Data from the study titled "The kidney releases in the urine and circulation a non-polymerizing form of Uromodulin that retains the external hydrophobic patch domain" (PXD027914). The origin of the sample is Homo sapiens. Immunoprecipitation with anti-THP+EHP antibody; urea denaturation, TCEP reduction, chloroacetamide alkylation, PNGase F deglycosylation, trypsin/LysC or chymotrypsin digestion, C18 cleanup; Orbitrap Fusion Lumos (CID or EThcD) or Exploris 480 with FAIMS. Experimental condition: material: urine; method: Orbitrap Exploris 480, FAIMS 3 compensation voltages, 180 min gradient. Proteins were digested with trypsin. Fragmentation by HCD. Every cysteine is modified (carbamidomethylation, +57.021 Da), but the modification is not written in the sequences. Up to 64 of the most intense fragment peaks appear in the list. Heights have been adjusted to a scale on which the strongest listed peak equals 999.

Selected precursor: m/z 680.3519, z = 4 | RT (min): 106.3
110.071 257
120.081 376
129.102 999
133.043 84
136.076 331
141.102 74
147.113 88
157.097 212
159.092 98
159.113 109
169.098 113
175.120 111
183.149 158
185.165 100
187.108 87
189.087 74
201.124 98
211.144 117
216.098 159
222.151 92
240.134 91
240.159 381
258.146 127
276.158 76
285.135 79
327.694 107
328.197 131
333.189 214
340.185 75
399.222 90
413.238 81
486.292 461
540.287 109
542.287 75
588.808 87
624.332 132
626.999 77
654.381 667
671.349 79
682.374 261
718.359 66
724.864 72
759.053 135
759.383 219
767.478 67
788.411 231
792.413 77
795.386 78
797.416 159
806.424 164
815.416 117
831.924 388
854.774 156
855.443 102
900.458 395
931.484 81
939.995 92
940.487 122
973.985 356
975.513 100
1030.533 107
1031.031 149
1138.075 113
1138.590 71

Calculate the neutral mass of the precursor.
That works out to 2717.378 Da: (m/z − 1.00728) × 4.

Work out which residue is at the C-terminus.
Arginine, symbol R.

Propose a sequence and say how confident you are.
GVTSVSQIFHSPDLAIRDTFVN(deam)ASR - 0.90

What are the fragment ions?
175.120 = y1, 333.189 = y3, 682.374 = y12^2+, 788.411 = y14^2+, 831.924 = y15^2+, 900.458 = y16^2+, 973.985 = y17^2+, 1030.533 = y18^2+, 1138.075 = y20^2+, 759.053 = y20^3+, 854.774 = y23^3+, 157.097 = b2, 258.146 = b3, 216.098 = y4-NH3^2+, 240.134 = b3-H2O, 129.102 = a2, 159.113 = int(SV-CO), 169.098 = int(SV-H2O), 187.108 = int(SV), 189.087 = int(TS), 201.124 = int(VT), 285.135 = int(FH), 413.238 = int(DLAI), 110.071 = Imm-H, 120.081 = Imm-F, 759.383 = y20^3+ iso1, 1031.031 = y18^2+ iso1

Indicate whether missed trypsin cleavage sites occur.
1; cleavage was missed after R17.

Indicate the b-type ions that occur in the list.
b2 and b3.